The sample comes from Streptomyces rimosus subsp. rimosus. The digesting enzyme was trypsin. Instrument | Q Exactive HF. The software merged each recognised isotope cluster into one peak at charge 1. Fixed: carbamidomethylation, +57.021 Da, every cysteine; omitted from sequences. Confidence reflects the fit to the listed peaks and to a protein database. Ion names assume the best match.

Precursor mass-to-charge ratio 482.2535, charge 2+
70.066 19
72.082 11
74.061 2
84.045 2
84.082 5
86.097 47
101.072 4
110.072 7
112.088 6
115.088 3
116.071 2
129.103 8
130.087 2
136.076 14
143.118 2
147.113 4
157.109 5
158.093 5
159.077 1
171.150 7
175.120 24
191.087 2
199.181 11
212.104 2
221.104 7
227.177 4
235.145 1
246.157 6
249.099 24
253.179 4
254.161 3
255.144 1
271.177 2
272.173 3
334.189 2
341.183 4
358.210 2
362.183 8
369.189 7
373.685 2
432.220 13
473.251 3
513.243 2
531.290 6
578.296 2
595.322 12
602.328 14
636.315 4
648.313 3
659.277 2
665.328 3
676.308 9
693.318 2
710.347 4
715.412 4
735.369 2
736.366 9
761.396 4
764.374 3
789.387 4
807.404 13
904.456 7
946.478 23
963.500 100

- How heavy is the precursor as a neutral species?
  By the relation M = (m/z − 1.00728) × 2, M is 962.492 Da.

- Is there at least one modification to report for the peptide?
  No.

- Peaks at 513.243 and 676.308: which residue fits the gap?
  Taking the difference yields 163.065, in agreement with tyrosine (Y), residue mass 163.063.

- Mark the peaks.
  - 175.120: y(1)+ +R
- 595.322: y(5)+
- 710.347: y(6)+ +D
- 807.404: y(7)+ +P
- 254.161: b(2)+ +RP
- 369.189: b(3)+ +D
- 513.243: b(5)+ +GS
- 676.308: b(6)+ +Y
- 789.387: b(7)+ +I
- 157.109: y(1)-H2O+
- 158.093: y(1)-NH3+
- 271.177: y(2)-NH3+
- 578.296: y(5)-NH3+
- 693.318: y(6)-NH3+
- 659.277: b(6)-NH3+
- 648.313: a(6)+
- 761.396: a(7)+
- 473.251: parent-H2O++
- 963.500: parent+
- 70.066: imm. P
- 86.097: imm. L/I
- 112.088: imm. R-NH3
- 136.076: imm. Y

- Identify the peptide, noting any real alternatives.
  RPDGSYIR [99%]

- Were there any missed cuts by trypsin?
  None present.

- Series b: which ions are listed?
  b2, b3, b5, b6 and b7.

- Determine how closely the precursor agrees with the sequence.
  The m/z calculates to 482.2540, so the error is -1.0 ppm.